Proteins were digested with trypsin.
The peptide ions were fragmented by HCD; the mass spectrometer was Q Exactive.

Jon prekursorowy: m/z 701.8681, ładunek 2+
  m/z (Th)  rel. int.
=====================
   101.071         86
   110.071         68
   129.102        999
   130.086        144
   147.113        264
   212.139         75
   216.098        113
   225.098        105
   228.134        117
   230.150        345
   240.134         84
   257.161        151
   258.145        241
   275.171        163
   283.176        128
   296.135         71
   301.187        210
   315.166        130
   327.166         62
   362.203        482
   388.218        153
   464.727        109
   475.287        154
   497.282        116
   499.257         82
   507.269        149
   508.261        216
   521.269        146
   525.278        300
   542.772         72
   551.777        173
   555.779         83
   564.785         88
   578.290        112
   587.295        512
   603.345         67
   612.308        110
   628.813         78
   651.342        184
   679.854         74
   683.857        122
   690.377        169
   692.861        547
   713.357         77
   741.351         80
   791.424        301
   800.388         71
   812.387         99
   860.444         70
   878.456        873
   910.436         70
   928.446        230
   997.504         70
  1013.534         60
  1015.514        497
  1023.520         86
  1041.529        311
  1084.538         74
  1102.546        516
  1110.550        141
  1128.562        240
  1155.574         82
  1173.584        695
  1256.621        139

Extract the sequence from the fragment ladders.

The precursor, m/z 701.8681 with charge state 2+, has neutral mass 1401.722 Da.

y ladder from the C-terminus, baseline water + proton = 19.018:
y1 147.113: +128.095 = K
y2 275.171: +128.058 = Q
y3 362.203: +87.032 = S
y4 475.287: +113.084 = L/I
y5 603.345: +128.058 = Q
y6 690.377: +87.032 = S
y7 791.424: +101.047 = T
y8 878.456: +87.032 = S
y9 1015.514: +137.058 = H
y10 1102.546: +87.032 = S
y11 1173.584: +71.038 = A
Gap from the last y ion to MH+: 229.14 = a gap consistent with K + T

b series, N-terminal end first, starting from the mass of a proton (1.007):
b2 230.150: +229.143 = a gap consistent with K + T
b3 301.187: +71.037 = A
b4 388.218: +87.031 = S
b5 525.278: +137.060 = H
b6 612.308: +87.030 = S
b7 713.357: +101.049 = T
b8 800.388: +87.031 = S
b9 928.446: +128.058 = Q
b10 1041.529: +113.083 = L/I
b11 1128.562: +87.033 = S
b12 1256.621: +128.059 = Q
Remainder from the last b ion to MH+ minus water: 128.10 = K

These singly charged ions give only part of the sequence: <229.143>ASHSTSQLSQK. Each L may be isoleucine.

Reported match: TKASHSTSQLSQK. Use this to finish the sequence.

229.143: TK, 229.143 by calculation
Peptide mass: 1401.721 Da (calculated).

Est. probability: 99%
Assignments: 147.113 is y1; 275.171 is y2; 362.203 is y3; 475.287 is y4; 603.345 is y5; 690.377 is y6; 791.424 is y7; 878.456 is y8; 1015.514 is y9; 508.261 is y9^2; 1102.546 is y10; 551.777 is y10^2; 1173.584 is y11; 587.295 is y11^2; 651.342 is y12^2; 230.150 is b2; 301.187 is b3; 388.218 is b4; 525.278 is b5; 612.308 is b6; 713.357 is b7; 800.388 is b8; 928.446 is b9; 464.727 is b9^2; 1041.529 is b10; 521.269 is b10^2; 1128.562 is b11; 564.785 is b11^2; 1256.621 is b12; 628.813 is b12^2; 129.102 is y1-18; 130.086 is y1-17; 257.161 is y2-18; 258.145 is y2-17; 860.444 is y8-18; 997.504 is y9-18; 499.257 is y9-18^2; 1084.538 is y10-18; 542.772 is y10-18^2; 1155.574 is y11-18; 578.290 is y11-18^2; 212.139 is b2-18; 283.176 is b3-18; 507.269 is b5-18; 910.436 is b9-18; 1023.520 is b10-18; 1110.550 is b11-18; 555.779 is b11-18^2; 497.282 is a5; 1013.534 is a10; 692.861 is p-18^2; 216.098 is internal SQ; 225.098 is internal SH; 296.135 is internal ASH; 101.071 is Imm-Q; 110.071 is Imm-H